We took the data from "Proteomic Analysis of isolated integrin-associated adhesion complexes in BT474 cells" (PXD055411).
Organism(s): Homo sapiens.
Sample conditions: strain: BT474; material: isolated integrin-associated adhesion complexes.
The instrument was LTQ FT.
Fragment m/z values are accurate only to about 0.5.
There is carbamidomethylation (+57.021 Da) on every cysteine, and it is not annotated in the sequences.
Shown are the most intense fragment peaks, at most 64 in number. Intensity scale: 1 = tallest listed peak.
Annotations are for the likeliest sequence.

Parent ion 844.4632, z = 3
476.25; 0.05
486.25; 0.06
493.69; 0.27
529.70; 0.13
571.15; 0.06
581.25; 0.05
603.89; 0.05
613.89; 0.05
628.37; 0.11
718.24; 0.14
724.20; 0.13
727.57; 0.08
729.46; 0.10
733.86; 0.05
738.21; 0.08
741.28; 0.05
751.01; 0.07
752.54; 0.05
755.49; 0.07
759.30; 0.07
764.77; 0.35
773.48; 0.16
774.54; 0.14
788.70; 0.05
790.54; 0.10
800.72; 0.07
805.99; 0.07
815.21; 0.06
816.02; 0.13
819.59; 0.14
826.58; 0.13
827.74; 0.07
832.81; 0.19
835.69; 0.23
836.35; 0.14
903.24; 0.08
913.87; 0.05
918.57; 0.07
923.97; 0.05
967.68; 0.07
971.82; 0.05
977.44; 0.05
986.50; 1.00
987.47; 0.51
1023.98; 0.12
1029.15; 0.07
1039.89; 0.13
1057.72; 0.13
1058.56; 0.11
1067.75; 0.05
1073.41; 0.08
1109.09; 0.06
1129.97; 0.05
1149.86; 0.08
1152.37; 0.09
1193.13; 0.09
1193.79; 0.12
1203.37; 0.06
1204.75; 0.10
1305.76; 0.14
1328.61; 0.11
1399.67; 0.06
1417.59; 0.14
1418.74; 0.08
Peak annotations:
y4 476.25
b5 486.25
b12++ 613.89
b7 727.57
b14++ 738.21
y14++ 752.54
b15-H2O++ 764.77
b15++ or y7-NH3 773.48
y7 790.54
y17++ 903.24
y9 986.50
y9 isotope 987.47
y19++ 1023.98
y10 1057.72
y10 isotope 1058.56
y20++ 1073.41
y22++ 1152.37
b23++ 1193.13
y11 1204.75
y12 1305.76
Candidates: {"VETGVLKPGM[Oxidation]VVTFAPVNVTTEVK": "75%", "VETGVLKP[Oxidation]GMVVTFAPVNVTTEVK": "25%"}
The fragments leave the site open.
Precursor neutral mass: 2530.368 Da